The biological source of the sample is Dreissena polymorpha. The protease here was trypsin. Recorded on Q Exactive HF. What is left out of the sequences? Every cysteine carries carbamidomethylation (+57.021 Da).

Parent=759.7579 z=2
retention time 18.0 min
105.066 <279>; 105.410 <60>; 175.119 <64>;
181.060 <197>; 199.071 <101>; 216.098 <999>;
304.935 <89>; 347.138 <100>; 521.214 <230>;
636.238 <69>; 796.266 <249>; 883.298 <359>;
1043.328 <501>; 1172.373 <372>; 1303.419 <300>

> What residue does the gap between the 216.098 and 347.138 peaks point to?
Taking the difference yields 131.040, in agreement with methionine (M), residue mass 131.040.

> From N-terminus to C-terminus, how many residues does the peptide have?
12 amino acid residues.

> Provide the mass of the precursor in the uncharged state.
That works out to 1517.501 Da: (m/z − 1.00728) × 2.

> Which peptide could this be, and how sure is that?
SQMECSCDCEGR
Reliability: secure, 99%

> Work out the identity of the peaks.
175.119 [y1+ +R]; 521.214 [y4+ +CEG]; 636.238 [y5+ +D]; 796.266 [y6+ +C]; 883.298 [y7+ +S]; 1043.328 [y8+ +C]; 1172.373 [y9+ +E]; 1303.419 [y10+ +M]; 216.098 [b2+ +SQ]; 347.138 [b3+ +M]; 199.071 [b2-NH3+]

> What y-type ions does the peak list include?
y1, y4, y5, y6, y7, y8, y9 and y10.

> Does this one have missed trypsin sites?
No, none.